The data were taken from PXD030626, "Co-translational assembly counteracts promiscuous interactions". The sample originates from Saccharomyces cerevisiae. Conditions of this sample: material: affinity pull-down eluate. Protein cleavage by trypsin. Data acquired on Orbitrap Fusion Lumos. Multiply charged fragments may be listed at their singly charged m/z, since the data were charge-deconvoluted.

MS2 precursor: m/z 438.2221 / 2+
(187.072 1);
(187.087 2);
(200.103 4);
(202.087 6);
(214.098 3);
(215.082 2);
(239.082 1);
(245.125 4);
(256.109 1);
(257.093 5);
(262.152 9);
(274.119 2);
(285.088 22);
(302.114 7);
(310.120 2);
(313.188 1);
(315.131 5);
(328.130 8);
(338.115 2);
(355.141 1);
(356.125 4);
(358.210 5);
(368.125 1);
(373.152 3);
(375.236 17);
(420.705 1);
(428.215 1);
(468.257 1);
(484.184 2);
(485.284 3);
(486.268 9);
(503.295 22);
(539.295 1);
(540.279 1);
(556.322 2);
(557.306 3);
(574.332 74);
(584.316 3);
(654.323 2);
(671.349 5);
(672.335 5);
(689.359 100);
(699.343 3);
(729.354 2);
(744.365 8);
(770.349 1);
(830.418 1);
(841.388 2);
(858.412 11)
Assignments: y6 at 689.359, y5 at 574.332, y4 at 503.295, y3 at 375.236, y2 at 262.152, y4-NH3 at 486.268, b2 at 302.114, y6-NH3 at 672.335, y6-H2O at 671.349, DAQ internal at 315.131, y3-NH3 at 358.210, y2-NH3 at 245.125, AQ internal at 200.103, b3 at 373.152, y5-NH3 at 557.306, y4-H2O at 485.284, b4-NH3 at 484.184, a2 at 274.119, y5-H2O at 556.322, DAQL internal at 428.215, AQL internal at 313.188, b3-H2O at 355.141, DA internal at 187.072
Candidate sequences: {"WDAQLSR": "very strong"}
Elemental formula: C38H58N12O12
Monoisotopic mass: 874.4297 Da
Share of listed intensity explained: 74%
Bond coverage: 5 of 6
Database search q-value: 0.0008
Taxon: Saccharomyces cerevisiae
Precursor neutral mass: 874.430 Da
Residues whose order the peaks leave open: S6-R7